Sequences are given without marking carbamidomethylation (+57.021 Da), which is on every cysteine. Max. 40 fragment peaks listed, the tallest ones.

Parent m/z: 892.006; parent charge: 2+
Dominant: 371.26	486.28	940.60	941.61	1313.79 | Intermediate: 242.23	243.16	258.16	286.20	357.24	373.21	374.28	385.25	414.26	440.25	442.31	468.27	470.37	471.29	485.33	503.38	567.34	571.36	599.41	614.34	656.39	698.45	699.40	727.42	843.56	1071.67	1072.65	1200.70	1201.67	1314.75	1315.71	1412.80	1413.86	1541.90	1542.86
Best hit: IKEVIEMPNLIEVQK
Certainty: high
Elemental formula: C80H139N19O24S
Explained intensity: 71%
Backbone bonds with an ion: 8 of 14
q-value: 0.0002
Neutral mass: 1781.997 Da
Ions assigned: {"940.60": "y8", "486.28": "y4-NH3", "941.61": "y8 13C", "1313.79": "y11", "371.26": "b3", "1200.70": "y10", "1201.67": "y10 13C", "1071.67": "y9", "1314.75": "y11 13C", "470.37": "b4", "599.41": "y5-NH3", "503.38": "y4", "242.23": "b2", "1541.90": "y13", "485.33": "y4-H2O", "357.24": "y3-NH3", "1412.80": "y12", "1072.65": "y9 13C", "1542.86": "y13 13C", "843.56": "y7 or b7", "1413.86": "y12 13C", "258.16": "y2-NH3", "374.28": "y3", "442.31": "a4"}

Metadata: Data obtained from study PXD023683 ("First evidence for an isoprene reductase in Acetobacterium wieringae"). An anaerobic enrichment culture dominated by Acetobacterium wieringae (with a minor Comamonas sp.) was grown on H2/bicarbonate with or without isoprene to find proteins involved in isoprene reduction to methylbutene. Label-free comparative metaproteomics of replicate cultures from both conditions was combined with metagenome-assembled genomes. Sample conditions: organism: enrichment culture (Acetobacterium wieringae and Comamonas sp.); material: cells; medium: H2/bicarbonate minimal medium; treatment: isoprene; time: 10 days. Cleavage enzyme: trypsin. The peptide ions were fragmented by HCD; the mass spectrometer was Orbitrap Fusion Lumos. Fragment m/z values are accurate only to about 0.5.